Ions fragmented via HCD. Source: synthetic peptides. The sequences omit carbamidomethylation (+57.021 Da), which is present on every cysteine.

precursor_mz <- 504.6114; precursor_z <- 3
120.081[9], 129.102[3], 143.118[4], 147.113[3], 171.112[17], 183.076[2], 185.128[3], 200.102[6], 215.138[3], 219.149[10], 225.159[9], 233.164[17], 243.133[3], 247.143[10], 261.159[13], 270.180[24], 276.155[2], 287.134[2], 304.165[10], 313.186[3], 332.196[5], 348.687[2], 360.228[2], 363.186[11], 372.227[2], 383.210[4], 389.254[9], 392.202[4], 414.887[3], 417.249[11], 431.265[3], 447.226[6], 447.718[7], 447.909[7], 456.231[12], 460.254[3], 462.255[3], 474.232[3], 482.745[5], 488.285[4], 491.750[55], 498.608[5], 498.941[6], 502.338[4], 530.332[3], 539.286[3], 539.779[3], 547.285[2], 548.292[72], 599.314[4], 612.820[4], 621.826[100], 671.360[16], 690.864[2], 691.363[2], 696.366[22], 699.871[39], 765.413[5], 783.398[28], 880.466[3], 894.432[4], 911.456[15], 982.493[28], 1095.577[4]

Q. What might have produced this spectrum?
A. LGVFLAQSPHVSEK (prob. 99%)

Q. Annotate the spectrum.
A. [(120.081, "Imm-F"), (129.102, "y1-H2O"), (143.118, "a2"), (147.113, "y1"), (171.112, "b2"), (185.128, "int LA"), (200.102, "int AQ"), (219.149, "int VF-CO"), (233.164, "int FL-CO"), (247.143, "int VF"), (261.159, "int FL"), (270.180, "b3"), (276.155, "y2"), (287.134, "int AQS"), (304.165, "int GVF"), (313.186, "int LAQ"), (332.196, "int FLA"), (348.687, "y6 2+"), (360.228, "int VFL"), (363.186, "y3"), (389.254, "a4"), (392.202, "y7 2+"), (414.887, "y11 3+"), (417.249, "b4"), (431.265, "int VFLA"), (447.226, "y8-H2O 2+"), (447.718, "y8-NH3 2+"), (447.909, "y12 3+"), (456.231, "y8 2+"), (460.254, "int FLAQ"), (462.255, "y4"), (482.745, "y9-H2O 2+"), (491.750, "y9 2+"), (498.608, "precursor-H2O 3+"), (498.941, "precursor-NH3 3+"), (502.338, "a5"), (530.332, "b5"), (539.286, "y10-H2O 2+"), (539.779, "y10-NH3 2+"), (548.292, "y10 2+"), (599.314, "y5"), (612.820, "y11-H2O 2+"), (621.826, "y11 2+"), (671.360, "y12 2+"), (690.864, "y13-H2O 2+"), (691.363, "y13-NH3 2+"), (696.366, "y6"), (699.871, "y13 2+"), (783.398, "y7"), (894.432, "y8-NH3"), (911.456, "y8"), (982.493, "y9"), (1095.577, "y10")]